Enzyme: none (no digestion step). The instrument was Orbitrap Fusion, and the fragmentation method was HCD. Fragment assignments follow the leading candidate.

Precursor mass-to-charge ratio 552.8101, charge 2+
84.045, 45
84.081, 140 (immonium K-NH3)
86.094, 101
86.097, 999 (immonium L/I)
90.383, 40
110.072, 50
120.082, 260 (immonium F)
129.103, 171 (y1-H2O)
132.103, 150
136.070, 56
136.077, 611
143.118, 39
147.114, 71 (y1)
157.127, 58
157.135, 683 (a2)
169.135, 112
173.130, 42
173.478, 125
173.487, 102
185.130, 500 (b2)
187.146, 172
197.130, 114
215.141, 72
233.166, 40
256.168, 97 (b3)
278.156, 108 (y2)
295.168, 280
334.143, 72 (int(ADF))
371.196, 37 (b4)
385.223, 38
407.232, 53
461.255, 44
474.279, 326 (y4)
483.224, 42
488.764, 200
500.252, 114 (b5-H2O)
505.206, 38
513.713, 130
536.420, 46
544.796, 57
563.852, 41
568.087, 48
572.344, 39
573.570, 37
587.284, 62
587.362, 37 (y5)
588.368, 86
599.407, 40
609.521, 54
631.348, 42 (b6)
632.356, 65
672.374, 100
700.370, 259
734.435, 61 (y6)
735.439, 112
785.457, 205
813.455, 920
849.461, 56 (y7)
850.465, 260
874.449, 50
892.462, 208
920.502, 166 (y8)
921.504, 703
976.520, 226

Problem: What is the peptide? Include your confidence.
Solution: ALADFLPVMK
Assignment confidence: 99%